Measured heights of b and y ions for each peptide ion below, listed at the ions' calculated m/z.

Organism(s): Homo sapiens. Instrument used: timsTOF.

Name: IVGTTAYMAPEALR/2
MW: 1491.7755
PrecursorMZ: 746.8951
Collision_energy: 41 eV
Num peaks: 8
585.336 20 y5
656.373 98 y6
787.413 67 y7
950.476 84 y8
1021.514 75 y9
1122.561 53 y10
1223.609 61 y11
1280.630 100 y12

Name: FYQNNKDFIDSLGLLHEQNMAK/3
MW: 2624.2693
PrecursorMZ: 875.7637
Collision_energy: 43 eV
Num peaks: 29
311.139 53 b2
542.284 45 y9²⁺
553.241 39 b4
570.795 100 y10²⁺
591.292 36 y5
627.337 65 y11²⁺
643.296 34 b10²⁺
670.853 30 y12²⁺
686.812 65 b11²⁺
720.334 78 y6
728.367 40 y13²⁺
771.865 67 b13²⁺
828.407 32 b14²⁺
857.393 72 y7
858.443 62 y15²⁺
910.405 69 b7
953.478 40 b16²⁺
970.477 42 y8
1037.025 38 y18²⁺
1083.562 18 y9
1139.050 43 b19²⁺
1140.583 21 y10
1158.076 45 y20²⁺
1170.558 18 b9
1253.667 9 y11
1340.699 29 y12
1372.617 63 b11
1542.722 25 b13
1655.806 34 b14

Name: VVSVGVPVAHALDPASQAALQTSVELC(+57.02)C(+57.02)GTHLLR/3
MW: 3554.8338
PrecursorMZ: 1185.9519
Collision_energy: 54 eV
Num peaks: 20
286.176 75 b3
288.203 45 y2
401.287 48 y3
442.266 59 b5
541.334 37 b6
639.394 34 y5
696.415 50 y6
773.379 100 y13²⁺
837.409 86 y14²⁺
849.962 57 b18²⁺
856.446 40 y7
945.552 73 b10
1016.476 76 y8
1016.589 46 b11
1100.092 97 b23²⁺
1129.561 47 y9
1214.091 55 y22²⁺
1258.603 47 y10
1357.672 57 y11
1508.261 44 y28²⁺

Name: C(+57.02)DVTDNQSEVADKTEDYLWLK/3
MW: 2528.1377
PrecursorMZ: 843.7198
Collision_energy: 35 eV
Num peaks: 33
260.197 25 y2
276.065 25 b2
375.133 42 b3
446.276 22 y3
476.181 20 b4
591.208 59 b5
598.322 33 y9²⁺
655.835 40 y10²⁺
691.354 37 y11²⁺
705.251 13 b6
722.424 14 y5
740.888 34 y12²⁺
805.409 35 y13²⁺
833.309 22 b7
837.451 18 y6
846.854 13 b15²⁺
848.925 14 y14²⁺
904.368 14 b16²⁺
912.954 14 y15²⁺
966.493 6 y7
969.976 100 y16²⁺
985.900 12 b17²⁺
1027.489 36 y17²⁺
1049.384 17 b9
1067.541 14 y8
1078.013 56 y18²⁺
1127.547 6 y19²⁺
1148.452 7 b10
1185.061 7 y20²⁺
1192.023 13 b20²⁺
1219.490 12 b11
1334.516 7 b12
1381.700 10 y11

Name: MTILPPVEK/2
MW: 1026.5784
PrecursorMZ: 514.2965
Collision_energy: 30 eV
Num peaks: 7
233.095 100 b2
472.277 66 y4
556.316 59 b5
569.329 41 y5
682.413 42 y6
795.497 56 y7
896.545 73 y8

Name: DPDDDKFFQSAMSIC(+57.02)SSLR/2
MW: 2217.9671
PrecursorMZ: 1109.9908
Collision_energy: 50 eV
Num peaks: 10
328.114 100 b3
462.267 97 y4
558.168 89 b5
622.298 65 y5
686.263 92 b6
953.454 60 y8
980.400 71 b8
1108.458 45 b9
1111.523 77 y10
1386.650 100 y12